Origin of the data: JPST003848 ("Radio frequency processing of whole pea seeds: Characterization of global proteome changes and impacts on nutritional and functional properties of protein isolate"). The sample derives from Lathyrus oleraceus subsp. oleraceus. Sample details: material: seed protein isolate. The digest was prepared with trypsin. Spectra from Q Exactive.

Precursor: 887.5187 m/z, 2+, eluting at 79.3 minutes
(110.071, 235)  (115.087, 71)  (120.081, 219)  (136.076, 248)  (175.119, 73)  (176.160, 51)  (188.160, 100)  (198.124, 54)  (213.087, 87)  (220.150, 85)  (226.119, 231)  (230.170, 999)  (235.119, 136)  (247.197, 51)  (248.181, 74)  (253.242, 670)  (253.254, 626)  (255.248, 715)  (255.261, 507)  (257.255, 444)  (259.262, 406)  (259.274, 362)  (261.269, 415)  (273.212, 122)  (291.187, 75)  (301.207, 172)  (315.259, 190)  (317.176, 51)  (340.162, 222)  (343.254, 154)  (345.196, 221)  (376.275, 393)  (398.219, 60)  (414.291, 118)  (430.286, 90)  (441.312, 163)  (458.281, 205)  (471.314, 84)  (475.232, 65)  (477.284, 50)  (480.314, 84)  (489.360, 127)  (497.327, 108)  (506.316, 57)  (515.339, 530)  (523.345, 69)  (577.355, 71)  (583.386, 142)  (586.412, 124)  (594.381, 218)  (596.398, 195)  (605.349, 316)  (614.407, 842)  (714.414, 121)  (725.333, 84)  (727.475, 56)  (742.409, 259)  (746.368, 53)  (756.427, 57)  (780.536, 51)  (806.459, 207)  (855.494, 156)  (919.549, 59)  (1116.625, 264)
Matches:
#1 (+229.16)-DLFHLLPDAFK(+229.16), probability 99%
Modified residues: a TMT 6/10/11-plex tag on the N-terminus and a TMT 6/10/11-plex tag on K11
Calculated monoisotopic mass: 1773.0231 Da
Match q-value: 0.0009
Observed mass: 1773.023 Da
Residues whose order the peaks leave open: P7-D8
Annotation:
- 110.071: imm(H)
- 120.081: imm(F)
- 230.170: intact tag
- 345.196: b1
- 376.275: y1
- 398.219: int LFH
- 430.286: a2
- 458.281: b2
- 506.316: y2-NH3
- 523.345: y2
- 577.355: a3
- 594.381: y3
- 605.349: b3
- 714.414: a4
- 742.409: b4
- 806.459: y5
- 855.494: b5
- 919.549: y6